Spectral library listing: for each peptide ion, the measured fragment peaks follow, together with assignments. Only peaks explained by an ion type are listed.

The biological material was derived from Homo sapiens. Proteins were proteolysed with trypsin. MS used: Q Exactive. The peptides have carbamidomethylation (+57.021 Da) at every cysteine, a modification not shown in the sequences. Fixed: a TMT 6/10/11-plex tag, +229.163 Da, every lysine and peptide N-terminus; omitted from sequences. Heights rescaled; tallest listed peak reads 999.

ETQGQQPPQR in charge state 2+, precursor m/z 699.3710
112.086 128 imm. R-NH3
158.092 168 y1-NH3
175.119 494 y1
186.087 108 int. QG
226.118 339 int. QP
230.170 826 whole tag
286.149 149 y2-NH3
323.171 182 int. QPP
331.218 332 a1
359.213 402 b1
383.204 383 y3-NH3
432.265 188 a2
460.260 294 b2
480.256 999 y4-NH3
497.283 791 y4
588.319 280 b3
645.340 381 b4
745.406 332 a5
773.398 639 b5
810.417 201 y7
873.463 279 a6
901.458 460 b6
1039.528 395 y9
Confidence: high

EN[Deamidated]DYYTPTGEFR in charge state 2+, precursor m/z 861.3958
112.087 94 imm. R-NH3
120.080 251 imm. F
136.075 359 imm. Y
158.092 181 y1-NH3
171.112 103 int. TP-CO
175.118 443 y1
199.107 126 int. TP
230.169 999 whole tag
238.118 103 int. PTG-H2O
256.128 92 int. PTG
305.160 183 y2-NH3
322.186 499 y2
331.217 264 a1
359.212 371 b1
385.171 193 int. PTGE
474.238 643 b2
589.265 655 b3
689.323 195 y6-NH3
706.349 251 y6
724.330 90 a4
752.327 284 b4
887.394 188 a5
915.390 271 b5
998.430 129 b6-H2O
1016.436 146 b6
1133.521 402 y9
1248.550 355 y10
Confidence: high